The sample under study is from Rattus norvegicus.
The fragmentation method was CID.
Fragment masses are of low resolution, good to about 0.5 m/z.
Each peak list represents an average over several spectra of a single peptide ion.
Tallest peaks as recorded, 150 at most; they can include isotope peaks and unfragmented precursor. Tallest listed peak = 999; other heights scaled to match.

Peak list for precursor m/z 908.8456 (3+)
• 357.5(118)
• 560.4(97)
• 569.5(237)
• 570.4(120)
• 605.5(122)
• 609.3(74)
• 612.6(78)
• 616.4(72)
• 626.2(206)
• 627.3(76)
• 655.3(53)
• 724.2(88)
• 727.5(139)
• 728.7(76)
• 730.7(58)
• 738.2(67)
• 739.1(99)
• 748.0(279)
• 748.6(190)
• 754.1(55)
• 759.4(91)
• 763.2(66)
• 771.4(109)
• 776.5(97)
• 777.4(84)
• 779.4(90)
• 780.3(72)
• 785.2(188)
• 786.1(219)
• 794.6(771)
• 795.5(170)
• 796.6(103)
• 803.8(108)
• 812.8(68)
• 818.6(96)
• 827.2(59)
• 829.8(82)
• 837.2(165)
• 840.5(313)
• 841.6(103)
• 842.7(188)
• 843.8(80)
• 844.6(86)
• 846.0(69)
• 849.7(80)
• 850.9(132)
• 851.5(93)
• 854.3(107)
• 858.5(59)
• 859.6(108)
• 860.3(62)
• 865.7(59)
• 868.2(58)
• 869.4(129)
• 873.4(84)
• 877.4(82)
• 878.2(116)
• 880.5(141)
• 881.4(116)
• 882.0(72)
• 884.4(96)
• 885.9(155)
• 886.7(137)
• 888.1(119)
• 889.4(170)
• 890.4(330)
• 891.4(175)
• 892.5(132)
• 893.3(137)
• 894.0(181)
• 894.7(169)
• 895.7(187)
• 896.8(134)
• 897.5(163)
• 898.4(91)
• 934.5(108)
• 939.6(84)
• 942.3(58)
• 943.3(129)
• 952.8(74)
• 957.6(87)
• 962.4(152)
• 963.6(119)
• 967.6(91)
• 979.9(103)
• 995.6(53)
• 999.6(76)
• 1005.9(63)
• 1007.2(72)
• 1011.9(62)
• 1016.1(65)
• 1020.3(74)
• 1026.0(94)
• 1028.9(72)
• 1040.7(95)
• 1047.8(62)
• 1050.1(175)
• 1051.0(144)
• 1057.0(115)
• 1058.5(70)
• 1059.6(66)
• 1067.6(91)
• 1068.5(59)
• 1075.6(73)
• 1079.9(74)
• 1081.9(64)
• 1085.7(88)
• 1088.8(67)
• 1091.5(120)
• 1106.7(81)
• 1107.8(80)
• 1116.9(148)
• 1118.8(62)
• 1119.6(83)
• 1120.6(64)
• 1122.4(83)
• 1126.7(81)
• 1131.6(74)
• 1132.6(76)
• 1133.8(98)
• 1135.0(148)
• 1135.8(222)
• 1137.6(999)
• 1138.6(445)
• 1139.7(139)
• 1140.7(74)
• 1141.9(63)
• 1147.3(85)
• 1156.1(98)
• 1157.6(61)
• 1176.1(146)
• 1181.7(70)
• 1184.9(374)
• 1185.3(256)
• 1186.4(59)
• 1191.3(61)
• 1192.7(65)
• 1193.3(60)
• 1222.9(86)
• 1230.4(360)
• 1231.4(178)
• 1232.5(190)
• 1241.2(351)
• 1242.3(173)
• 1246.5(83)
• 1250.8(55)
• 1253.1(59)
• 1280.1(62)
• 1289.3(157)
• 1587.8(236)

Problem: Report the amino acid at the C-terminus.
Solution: That is lysine (K).

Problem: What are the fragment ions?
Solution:
ion	m/z
y11²⁺	569.5
b6-NH3	609.3
b6 or y12²⁺	626.2
y7	727.5
y14²⁺	748.0
b14²⁺	794.6
y15²⁺	829.8
y8	840.5
y8 M+1	841.6
b8	851.5
y9	939.6
b9-H2O	962.4
b9-H2O M+1	963.6
b18²⁺	999.6
y10	1040.7
y19²⁺	1050.1
b19²⁺	1057.0
b10	1067.6
b10 M+1	1068.5
b20²⁺	1085.7
y11-H2O	1119.6
b21²⁺	1135.0
y21²⁺	1135.8
y11	1137.6
y11 M+1	1138.6
b22²⁺	1184.9
b11	1230.4
b11 M+1	1231.4
b23²⁺	1241.2
y12	1250.8
b14	1587.8

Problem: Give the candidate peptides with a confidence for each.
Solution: LDLLGNPKESYPFLPTVIDGVVLPK (confidence 0.99)

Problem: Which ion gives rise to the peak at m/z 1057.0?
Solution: For m/z 1057.0, the assignment is b19²⁺: the first 19 residues (LDLLGNPKESYPFLPTVID), charge 2+.